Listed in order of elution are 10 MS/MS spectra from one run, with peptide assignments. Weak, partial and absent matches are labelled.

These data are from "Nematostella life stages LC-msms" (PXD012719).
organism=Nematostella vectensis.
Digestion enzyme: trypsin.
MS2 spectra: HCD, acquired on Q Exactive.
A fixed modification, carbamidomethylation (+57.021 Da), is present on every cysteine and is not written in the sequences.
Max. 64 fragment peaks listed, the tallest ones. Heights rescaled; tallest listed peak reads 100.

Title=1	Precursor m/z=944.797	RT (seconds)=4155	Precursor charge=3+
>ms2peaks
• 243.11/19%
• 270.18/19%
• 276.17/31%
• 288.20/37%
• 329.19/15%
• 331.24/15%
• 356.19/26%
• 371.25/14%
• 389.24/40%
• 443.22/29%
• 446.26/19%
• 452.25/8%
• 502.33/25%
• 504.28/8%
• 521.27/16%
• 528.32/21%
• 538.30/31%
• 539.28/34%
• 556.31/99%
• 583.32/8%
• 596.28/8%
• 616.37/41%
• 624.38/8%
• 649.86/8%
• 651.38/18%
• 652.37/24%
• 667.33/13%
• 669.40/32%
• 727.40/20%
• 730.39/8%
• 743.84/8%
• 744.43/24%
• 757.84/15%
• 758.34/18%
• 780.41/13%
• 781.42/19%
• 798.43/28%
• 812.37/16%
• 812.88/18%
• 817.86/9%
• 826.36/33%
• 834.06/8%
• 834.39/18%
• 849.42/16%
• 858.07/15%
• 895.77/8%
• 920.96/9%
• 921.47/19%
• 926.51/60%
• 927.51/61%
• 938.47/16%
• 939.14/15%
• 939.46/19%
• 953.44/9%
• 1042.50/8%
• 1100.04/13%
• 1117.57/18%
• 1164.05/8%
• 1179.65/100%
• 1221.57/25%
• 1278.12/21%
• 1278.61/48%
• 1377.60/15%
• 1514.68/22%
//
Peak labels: {"b2": 276.17, "y3": 331.24, "b3-H2O": 371.25, "y4": 446.26, "b4": 504.28, "y5": 583.32, "PVFHD internal": 596.28, "y12-H2O 2+": 649.86, "PVFHDA internal": 667.33, "y13 2+": 727.40, "y6": 730.39, "b13 2+": 757.84, "b13 2+ iso1": 758.34, "b14-NH3 2+": 817.86, "b14 2+": 826.36, "y17 2+": 920.96, "y17 2+ iso1": 921.47, "y8": 926.51, "y8 iso1": 927.51, "precursor-NH3 3+": 938.47, "y19 2+": 1042.50, "y21 2+": 1164.05, "y11": 1179.65, "y22 2+": 1221.57, "y23 2+": 1278.12, "b12": 1377.60, "b13": 1514.68}
Possible identities:
- FKLDENNEGACVHHPGVPVFHDALK at M+2 | firm, 98%

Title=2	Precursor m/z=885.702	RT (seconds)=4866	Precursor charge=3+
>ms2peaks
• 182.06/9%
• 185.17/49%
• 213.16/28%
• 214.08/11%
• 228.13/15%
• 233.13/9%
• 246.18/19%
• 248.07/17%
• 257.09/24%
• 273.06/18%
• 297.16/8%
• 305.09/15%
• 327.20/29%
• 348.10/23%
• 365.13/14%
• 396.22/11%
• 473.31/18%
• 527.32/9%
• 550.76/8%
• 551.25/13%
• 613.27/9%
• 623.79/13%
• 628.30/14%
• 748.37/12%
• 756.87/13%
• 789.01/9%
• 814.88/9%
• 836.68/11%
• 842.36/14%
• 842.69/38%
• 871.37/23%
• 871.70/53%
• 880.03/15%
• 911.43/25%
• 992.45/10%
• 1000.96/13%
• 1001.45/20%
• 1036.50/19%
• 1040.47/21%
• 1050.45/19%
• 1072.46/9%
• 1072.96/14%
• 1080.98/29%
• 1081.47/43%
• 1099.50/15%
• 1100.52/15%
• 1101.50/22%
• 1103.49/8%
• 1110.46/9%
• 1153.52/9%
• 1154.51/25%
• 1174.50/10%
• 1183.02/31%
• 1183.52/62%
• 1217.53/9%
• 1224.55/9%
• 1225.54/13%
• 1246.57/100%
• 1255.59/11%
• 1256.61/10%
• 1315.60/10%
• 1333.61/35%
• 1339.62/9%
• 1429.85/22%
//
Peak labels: {"y2": 246.18, "b2-H2O": 273.06, "NLV internal": 327.20, "b3": 348.10, "CGF internal": 365.13, "y4": 473.31, "y10 2+": 628.30, "y6": 748.37, "y12 2+": 756.87, "y19 3+": 789.01, "y20 3+": 842.36, "precursor-NH3 3+": 880.03, "y7": 911.43, "y16-NH3 2+": 992.45, "y16 2+": 1000.96, "y8": 1040.47, "y17-NH3 2+": 1072.46, "y17-NH3 2+ iso1": 1072.96, "y17 2+": 1080.98, "y18 2+": 1154.51, "y19-NH3 2+": 1174.50, "y19 2+": 1183.02, "y19 2+ iso1": 1183.52, "y10": 1255.59}
Possible identities:
- [Carbamyl]-SCGFCNCVDKESKEYCDNLVK | good, 85%

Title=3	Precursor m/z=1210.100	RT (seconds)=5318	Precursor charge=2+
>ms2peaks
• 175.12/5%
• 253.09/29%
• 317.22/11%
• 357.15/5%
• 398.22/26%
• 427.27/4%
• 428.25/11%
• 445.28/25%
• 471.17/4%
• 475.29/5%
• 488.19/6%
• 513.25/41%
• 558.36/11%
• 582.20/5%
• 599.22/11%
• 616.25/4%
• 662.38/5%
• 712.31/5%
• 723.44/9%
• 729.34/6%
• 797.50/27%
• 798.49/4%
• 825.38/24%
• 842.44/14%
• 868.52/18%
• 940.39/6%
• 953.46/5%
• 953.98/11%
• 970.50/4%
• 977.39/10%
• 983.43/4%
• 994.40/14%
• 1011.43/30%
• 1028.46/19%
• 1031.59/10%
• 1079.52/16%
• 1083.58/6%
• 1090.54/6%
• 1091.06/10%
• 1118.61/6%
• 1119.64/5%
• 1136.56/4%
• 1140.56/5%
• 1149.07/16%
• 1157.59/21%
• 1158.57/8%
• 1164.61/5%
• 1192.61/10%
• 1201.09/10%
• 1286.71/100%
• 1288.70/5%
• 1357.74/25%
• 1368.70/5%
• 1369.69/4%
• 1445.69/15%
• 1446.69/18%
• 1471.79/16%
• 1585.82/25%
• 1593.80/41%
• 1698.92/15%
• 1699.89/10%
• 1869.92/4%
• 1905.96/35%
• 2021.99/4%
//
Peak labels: {"y1": 175.12, "b3": 398.22, "b4": 513.25, "y6": 662.38, "b7": 825.38, "y18 2+": 953.46, "y20 2+": 1079.52, "y11": 1164.61, "precursor-NH3 2+": 1201.09, "y13": 1368.70, "y15": 1593.80, "y18": 1905.96}
Possible identities:
- FLHDPSQPQGFTGCALSSTIVR at M+1 | good, 90%

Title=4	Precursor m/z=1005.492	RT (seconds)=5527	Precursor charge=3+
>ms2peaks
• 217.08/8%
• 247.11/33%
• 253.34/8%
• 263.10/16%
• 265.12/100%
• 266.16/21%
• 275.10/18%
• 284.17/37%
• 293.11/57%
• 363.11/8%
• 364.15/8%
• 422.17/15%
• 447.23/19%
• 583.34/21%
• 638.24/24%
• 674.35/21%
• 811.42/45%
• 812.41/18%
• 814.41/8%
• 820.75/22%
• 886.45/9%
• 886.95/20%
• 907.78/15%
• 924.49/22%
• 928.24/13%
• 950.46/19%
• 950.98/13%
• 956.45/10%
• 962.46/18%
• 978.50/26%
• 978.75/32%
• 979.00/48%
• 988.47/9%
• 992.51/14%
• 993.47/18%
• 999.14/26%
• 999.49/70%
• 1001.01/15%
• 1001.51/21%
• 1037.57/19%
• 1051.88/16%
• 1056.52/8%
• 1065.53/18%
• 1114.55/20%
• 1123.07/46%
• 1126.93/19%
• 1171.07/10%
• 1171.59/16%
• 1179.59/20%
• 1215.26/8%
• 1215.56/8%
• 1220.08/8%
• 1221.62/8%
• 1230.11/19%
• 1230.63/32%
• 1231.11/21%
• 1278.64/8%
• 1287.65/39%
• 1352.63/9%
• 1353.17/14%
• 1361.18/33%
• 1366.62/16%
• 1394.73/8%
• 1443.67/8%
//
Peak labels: {"FD internal": 263.10, "a2": 265.12, "y2-H2O": 266.16, "b2-H2O": 275.10, "y2": 284.17, "b2": 293.11, "FDT internal": 364.15, "b3-H2O": 422.17, "y3": 447.23, "y9 2+": 583.34, "b5-H2O": 638.24, "y5": 674.35, "y6": 811.42, "y14 2+": 886.45, "y14 2+ iso1": 886.95, "y22 3+": 907.78, "y7": 924.49, "y16-NH3 2+": 992.51, "precursor-H2O 3+": 999.14, "precursor-NH3 3+": 999.49, "y16 2+": 1001.01, "y16 2+ iso1": 1001.51, "y8": 1037.57, "y17-H2O 2+": 1056.52, "y17 2+": 1065.53, "y18-NH3 2+": 1114.55, "y18 2+": 1123.07, "y19-NH3 2+": 1171.07, "y19 2+": 1179.59, "y20-NH3 2+": 1221.62, "y20 2+": 1230.11, "y21-H2O 2+": 1278.64, "y21 2+": 1287.65, "y22-NH3 2+": 1352.63, "y22 2+": 1361.18, "y11": 1394.73}
Possible identities:
- EYFDTLDETKFTENDKLLHNLYHK at M+1 | firm, 99%

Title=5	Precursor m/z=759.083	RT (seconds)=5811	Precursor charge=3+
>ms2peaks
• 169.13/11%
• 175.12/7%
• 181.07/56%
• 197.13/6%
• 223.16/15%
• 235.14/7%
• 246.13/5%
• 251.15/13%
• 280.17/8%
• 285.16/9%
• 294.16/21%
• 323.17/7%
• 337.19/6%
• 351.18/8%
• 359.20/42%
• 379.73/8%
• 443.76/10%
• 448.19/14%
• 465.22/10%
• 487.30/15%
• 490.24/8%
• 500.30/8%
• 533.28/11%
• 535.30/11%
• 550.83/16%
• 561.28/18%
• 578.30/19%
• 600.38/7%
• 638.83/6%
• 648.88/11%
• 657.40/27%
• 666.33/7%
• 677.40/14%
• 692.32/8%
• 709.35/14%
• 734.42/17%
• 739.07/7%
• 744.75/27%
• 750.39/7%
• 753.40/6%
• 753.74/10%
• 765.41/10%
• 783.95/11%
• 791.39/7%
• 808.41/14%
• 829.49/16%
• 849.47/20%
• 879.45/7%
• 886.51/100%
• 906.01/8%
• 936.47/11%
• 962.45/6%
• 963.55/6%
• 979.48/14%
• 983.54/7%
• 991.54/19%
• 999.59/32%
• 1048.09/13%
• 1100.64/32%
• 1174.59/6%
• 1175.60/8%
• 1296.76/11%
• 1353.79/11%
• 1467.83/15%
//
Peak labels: {"PV-CO internal": 169.13, "y1": 175.12, "b1": 181.07, "PV internal": 197.13, "IGN internal": 285.16, "b2": 294.16, "b3": 351.18, "y3": 359.20, "y7 2+": 379.73, "y9 2+": 443.76, "b4-NH3": 448.19, "b4": 465.22, "y4": 487.30, "b9 2+": 490.24, "y10 2+": 500.30, "y11 2+": 550.83, "b5-NH3": 561.28, "b5": 578.30, "y5": 600.38, "b12 2+": 638.83, "y13 2+": 648.88, "y6": 657.40, "y14 2+": 677.40, "b6-NH3": 692.32, "b6": 709.35, "y15 2+": 734.42, "b15-H2O 2+": 750.39, "precursor-NH3 3+": 753.40, "precursor-NH3 3+ iso1": 753.74, "y16 2+": 783.95, "b7-NH3": 791.39, "b7": 808.41, "y8": 829.49, "y17 2+": 849.47, "y9": 886.51, "y18 2+": 906.01, "b9-NH3": 962.45, "b9": 979.48, "y20 2+": 991.54, "y10": 999.59, "y21 2+": 1048.09, "y11": 1100.64, "b11": 1175.60, "y13": 1296.76, "y14": 1353.79, "y15": 1467.83}
Possible identities:
- [Carbamyl]-HIGNIMVNGPVTLGATGLKPSR | good, 90%

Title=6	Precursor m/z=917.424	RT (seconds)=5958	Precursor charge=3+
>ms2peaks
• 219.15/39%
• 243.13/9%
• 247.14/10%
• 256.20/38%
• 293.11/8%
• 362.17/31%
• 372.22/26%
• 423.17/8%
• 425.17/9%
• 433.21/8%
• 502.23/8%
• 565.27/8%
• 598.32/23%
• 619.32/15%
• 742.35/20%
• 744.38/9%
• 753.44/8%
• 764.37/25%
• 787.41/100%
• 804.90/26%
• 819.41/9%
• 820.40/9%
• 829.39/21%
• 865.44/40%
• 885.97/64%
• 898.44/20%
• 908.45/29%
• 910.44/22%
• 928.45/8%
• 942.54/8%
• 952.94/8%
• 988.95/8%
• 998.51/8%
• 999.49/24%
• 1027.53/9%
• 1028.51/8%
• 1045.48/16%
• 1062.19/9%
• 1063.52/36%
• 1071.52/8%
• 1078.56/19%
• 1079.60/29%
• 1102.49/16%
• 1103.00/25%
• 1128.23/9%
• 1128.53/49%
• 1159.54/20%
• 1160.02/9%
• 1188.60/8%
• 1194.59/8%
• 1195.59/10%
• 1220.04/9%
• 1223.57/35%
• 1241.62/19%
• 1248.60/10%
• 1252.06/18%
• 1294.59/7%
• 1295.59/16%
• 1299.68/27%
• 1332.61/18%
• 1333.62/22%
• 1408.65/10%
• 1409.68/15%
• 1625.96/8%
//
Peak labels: {"a2": 219.15, "b2": 247.14, "b3": 362.17, "b4": 433.21, "y9-NH3": 908.45, "y16 2+": 952.94, "y18 2+": 1045.48, "y19 2+": 1102.49, "y19 2+ iso1": 1103.00, "y22 2+": 1252.06}
Possible identities:
- FVDAINNAFWEDMDRHPAVDTASK at M+1 | fair, 75%
- FVDAIN[Deamidated]NAFWEDMDRHPAVDTASK | speculative, 10%

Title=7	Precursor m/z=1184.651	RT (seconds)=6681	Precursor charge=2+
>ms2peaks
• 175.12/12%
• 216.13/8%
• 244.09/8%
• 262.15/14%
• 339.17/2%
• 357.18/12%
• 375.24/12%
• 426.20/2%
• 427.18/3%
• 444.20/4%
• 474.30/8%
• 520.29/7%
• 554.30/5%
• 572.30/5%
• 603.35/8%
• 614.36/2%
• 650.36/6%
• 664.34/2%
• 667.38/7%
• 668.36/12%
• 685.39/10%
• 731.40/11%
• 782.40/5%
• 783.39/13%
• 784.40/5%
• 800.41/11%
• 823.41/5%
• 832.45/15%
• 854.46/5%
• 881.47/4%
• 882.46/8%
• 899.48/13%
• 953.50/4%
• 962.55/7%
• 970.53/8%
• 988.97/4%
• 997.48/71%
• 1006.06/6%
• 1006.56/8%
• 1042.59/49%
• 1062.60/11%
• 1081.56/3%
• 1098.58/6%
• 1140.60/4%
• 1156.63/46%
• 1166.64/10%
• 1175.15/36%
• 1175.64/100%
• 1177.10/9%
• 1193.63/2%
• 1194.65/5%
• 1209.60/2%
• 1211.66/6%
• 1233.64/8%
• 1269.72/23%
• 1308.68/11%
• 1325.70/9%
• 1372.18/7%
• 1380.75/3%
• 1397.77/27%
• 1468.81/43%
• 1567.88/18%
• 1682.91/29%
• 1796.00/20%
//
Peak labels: {"y1": 175.12, "SK internal": 216.13, "b2": 244.09, "y2": 262.15, "b3-H2O": 339.17, "b3": 357.18, "y3": 375.24, "b4-H2O": 426.20, "b4-NH3": 427.18, "b4": 444.20, "y4": 474.30, "b5-H2O": 554.30, "b5": 572.30, "y5": 603.35, "b6-H2O": 667.38, "b6-NH3": 668.36, "b6": 685.39, "y6": 731.40, "b7-H2O": 782.40, "b7-NH3": 783.39, "b7": 800.41, "y7": 832.45, "b8-H2O": 881.47, "b8-NH3": 882.46, "b8": 899.48, "b9-NH3": 953.50, "y17 2+": 962.55, "b9": 970.53, "y18 2+": 1006.06, "y18 2+ iso1": 1006.56, "y9": 1042.59, "y19 2+": 1062.60, "b10-NH3": 1081.56, "b10": 1098.58, "y10": 1156.63, "precursor-H2O 2+": 1175.15, "precursor-NH3 2+": 1175.64, "b11": 1211.66, "y11": 1269.72, "b12-NH3": 1308.68, "b12": 1325.70, "y12-NH3": 1380.75, "y12": 1397.77, "y13": 1468.81, "y14": 1567.88, "y15": 1682.91, "y16": 1796.00}
Possible identities:
- QDLSKLDVAQLNPLTQEVISR at M+1 | firm, 99%

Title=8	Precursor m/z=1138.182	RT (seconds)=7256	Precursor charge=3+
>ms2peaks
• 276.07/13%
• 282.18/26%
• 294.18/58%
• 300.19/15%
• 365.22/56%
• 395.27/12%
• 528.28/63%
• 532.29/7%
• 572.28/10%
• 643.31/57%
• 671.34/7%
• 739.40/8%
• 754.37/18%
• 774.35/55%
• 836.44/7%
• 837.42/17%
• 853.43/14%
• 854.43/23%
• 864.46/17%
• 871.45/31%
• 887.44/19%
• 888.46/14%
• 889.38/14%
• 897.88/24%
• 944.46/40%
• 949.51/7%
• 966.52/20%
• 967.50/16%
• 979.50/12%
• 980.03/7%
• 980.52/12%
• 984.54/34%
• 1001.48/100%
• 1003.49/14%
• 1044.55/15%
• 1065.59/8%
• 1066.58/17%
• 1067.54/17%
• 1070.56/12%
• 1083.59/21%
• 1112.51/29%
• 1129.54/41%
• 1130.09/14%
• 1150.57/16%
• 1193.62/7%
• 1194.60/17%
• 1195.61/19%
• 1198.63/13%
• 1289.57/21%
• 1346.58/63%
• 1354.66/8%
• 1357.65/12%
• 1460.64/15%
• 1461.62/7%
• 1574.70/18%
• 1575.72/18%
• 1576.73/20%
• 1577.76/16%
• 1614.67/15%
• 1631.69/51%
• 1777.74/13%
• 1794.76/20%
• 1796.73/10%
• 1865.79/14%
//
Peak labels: {"DC internal": 276.07, "b3-H2O": 282.18, "y2": 294.18, "b3": 300.19, "y3": 365.22, "b4-H2O": 395.27, "y4": 528.28, "y5": 643.31, "b7-H2O": 739.40, "y6": 774.35, "b8-H2O": 853.43, "b8-NH3": 854.43, "b8": 871.45, "y7": 887.44, "y16-NH3 2+": 889.38, "y16 2+": 897.88, "y8": 944.46, "b9-H2O": 966.52, "b9-NH3": 967.50, "b9": 984.54, "y9": 1001.48, "b10-H2O": 1065.59, "b10-NH3": 1066.58, "b10": 1083.59, "y10-NH3": 1112.51, "y10": 1129.54, "b11": 1198.63, "y11": 1289.57, "y12": 1346.58, "y13": 1460.64, "y14": 1574.70, "y15-NH3": 1614.67, "y15": 1631.69, "y16-NH3": 1777.74, "y16": 1794.76, "y17": 1865.79}
Possible identities:
- LVSLSEQNLVDCSTAYGNNGCQGGLMDYAFK at M+1 | firm, 99%

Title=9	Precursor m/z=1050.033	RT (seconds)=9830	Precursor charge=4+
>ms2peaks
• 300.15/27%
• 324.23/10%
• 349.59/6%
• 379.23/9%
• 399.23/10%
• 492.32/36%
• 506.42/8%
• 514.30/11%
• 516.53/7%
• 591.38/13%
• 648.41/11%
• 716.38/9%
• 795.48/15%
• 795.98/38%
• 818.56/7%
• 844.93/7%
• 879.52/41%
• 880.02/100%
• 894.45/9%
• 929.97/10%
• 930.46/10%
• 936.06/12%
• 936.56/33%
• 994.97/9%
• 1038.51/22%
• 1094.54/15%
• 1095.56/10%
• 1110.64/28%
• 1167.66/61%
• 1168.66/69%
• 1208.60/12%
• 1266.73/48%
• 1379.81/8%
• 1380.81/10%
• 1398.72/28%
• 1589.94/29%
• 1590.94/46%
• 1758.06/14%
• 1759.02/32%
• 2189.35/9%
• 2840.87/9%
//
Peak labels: {"b3": 300.15, "b4": 399.23, "y14 2+": 844.93, "y15 2+": 894.45, "y16 2+": 929.97, "y19 2+": 1094.54, "y21 2+": 1208.60, "y25 2+": 1398.72}
Possible identities:
- DAIVYGTSSFTSGLPLAVEVLSEAVMRPQITSQEVDEQK at M+2 | tentative, 60%

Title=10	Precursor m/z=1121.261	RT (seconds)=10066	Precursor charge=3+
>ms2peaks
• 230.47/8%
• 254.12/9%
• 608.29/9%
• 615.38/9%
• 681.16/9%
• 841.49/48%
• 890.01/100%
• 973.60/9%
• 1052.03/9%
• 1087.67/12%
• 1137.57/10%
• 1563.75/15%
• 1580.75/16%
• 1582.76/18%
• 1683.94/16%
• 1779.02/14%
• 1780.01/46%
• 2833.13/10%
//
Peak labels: {"b12 2+": 608.29, "y16 2+": 841.49, "y17 2+": 890.01, "b15-NH3": 1563.75, "b15": 1580.75, "y17": 1779.02, "y17 iso1": 1780.01}
Possible identities:
- KALASDVGDLNMYTTPPPSSGAVITMILNILR at M+3 | tentative, 45%
- KALASDVGDLN[Deamidated]MYTTPPPSSGAVITMILNILR at M+2 | speculative, 15%